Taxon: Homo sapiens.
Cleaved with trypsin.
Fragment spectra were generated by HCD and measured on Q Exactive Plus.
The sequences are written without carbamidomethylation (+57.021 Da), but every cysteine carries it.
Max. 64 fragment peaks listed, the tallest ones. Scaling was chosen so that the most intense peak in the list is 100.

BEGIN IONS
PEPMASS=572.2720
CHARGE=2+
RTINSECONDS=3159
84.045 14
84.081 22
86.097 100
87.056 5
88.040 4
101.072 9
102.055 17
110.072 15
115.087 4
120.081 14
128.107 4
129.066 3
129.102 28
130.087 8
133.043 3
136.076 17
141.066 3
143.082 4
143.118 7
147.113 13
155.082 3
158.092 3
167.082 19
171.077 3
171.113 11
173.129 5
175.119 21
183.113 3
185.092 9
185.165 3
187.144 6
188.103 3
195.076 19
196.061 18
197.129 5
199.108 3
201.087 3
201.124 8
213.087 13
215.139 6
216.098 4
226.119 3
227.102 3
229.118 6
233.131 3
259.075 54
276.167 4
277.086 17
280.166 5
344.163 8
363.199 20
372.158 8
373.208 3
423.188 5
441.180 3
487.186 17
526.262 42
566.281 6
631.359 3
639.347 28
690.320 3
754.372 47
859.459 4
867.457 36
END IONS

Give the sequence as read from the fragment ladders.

The neutral mass calculated from the precursor m/z 572.2720 and charge 2+ is 1142.529 Da.

y series read C-terminus first; origin at water plus a proton (19.018):
y1 175.119: +156.101 = R
y2 276.167: +101.048 = T
y3 363.199: +87.032 = S
y4 526.262: +163.063 = Y
y5 639.347: +113.085 = L/I
y6 754.372: +115.025 = D
y7 867.457: +113.085 = L/I
Mass difference, last y ion to MH+: 276.08 = a gap that could be E + M(+15.99)

That gives <276.08>LDLYSTR; these steps do not settle the rest. Mass does not tell L from I, so L stands for either.

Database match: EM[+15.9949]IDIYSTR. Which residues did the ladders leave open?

EM[+15.9949] weighs 276.078, for the gap of 276.08.
Calculated mass 1142.528 Da; observed 1142.529 Da.

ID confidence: 0.99
Annotated peaks: imm. E-18 at 84.045; imm. L/I at 86.097; imm. D at 88.040; a1 at 102.055; imm. Y at 136.076; y1-17 at 158.092; y1 at 175.119; int(ID-28) at 201.124; b2-64 at 213.087; int(ID) at 229.118; b2-18 at 259.075; y2 at 276.167; b2 at 277.086; y3 at 363.199; b3-18 at 372.158; b4-18 at 487.186; y4 at 526.262; y5 at 639.347; y6 at 754.372; y7 at 867.457